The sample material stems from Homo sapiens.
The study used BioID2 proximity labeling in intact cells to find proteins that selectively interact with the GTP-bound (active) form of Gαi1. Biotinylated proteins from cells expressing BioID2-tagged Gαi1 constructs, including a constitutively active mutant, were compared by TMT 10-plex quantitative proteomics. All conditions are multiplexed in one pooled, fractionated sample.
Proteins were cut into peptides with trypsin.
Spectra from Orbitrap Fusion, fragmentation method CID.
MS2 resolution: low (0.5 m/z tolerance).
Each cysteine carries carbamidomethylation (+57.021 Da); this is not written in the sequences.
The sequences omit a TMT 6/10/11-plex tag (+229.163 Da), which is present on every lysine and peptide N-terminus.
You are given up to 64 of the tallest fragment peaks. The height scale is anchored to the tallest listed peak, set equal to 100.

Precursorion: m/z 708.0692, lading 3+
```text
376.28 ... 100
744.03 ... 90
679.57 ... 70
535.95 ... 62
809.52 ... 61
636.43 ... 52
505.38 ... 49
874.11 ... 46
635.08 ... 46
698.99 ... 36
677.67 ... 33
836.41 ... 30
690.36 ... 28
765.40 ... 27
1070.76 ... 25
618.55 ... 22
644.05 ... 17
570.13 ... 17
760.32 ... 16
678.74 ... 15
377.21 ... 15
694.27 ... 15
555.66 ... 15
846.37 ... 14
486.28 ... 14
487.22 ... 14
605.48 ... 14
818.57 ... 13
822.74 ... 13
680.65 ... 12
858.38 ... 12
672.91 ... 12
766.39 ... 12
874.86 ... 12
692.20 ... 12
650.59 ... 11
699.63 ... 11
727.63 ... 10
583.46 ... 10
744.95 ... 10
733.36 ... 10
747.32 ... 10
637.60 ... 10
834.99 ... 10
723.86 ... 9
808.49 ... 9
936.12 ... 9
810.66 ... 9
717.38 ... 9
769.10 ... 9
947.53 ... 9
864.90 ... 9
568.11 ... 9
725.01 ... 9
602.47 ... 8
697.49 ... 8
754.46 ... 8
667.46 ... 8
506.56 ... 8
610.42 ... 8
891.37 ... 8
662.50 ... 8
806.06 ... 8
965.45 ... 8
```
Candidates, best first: {"VSVIVMLVSEAEMEK": "99%"}
Modified residues: only the fixed ones
Theoretical neutral mass: 2121.1831 Da
Precursor error: +1.3 ppm
Intensity explained: 58%
Bond coverage: 8 of 14
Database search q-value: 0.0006
Protein: Tyrosine-protein phosphatase non-receptor type 23 (PTPN23, Q9H3S7)
Position in protein: 1282-1296
Organism: Homo sapiens
Matched peaks:
```text
376.28 ... 100 y1
744.03 ... 90 b12++
679.57 ... 70 b11++
535.95 ... 62 b8++
809.52 ... 61 b13++
636.43 ... 52 y3
505.38 ... 49 y2
874.11 ... 46 b14++
635.08 ... 46 b10-H2O++
698.99 ... 36 ?
677.67 ... 33 ?
836.41 ... 30 y5
690.36 ... 28 ?
765.40 ... 27 y4
1070.76 ... 25 b8
618.55 ... 22 ?
644.05 ... 17 b10++
570.13 ... 17 ?
760.32 ... 16 ?
678.74 ... 15 ?
377.21 ... 15 y1 isotope
694.27 ... 15 ?
555.66 ... 15 ?
846.37 ... 14 ?
486.28 ... 14 b7++
487.22 ... 14 ?
605.48 ... 14 ?
818.57 ... 13 ?
822.74 ... 13 ?
680.65 ... 12 ?
858.38 ... 12 ?
672.91 ... 12 ?
766.39 ... 12 y4 isotope
874.86 ... 12 ?
692.20 ... 12 ?
650.59 ... 11 ?
699.63 ... 11 ?
727.63 ... 10 ?
583.46 ... 10 ?
744.95 ... 10 ?
733.36 ... 10 ?
747.32 ... 10 ?
637.60 ... 10 y3 isotope
834.99 ... 10 ?
723.86 ... 9 ?
808.49 ... 9 ?
936.12 ... 9 ?
810.66 ... 9 ?
717.38 ... 9 ?
769.10 ... 9 ?
947.53 ... 9 y6-H2O
864.90 ... 9 ?
568.11 ... 9 ?
725.01 ... 9 ?
602.47 ... 8 ?
697.49 ... 8 ?
754.46 ... 8 ?
667.46 ... 8 ?
506.56 ... 8 y2 isotope
610.42 ... 8 b4-H2O
891.37 ... 8 ?
662.50 ... 8 ?
806.06 ... 8 ?
965.45 ... 8 y6
```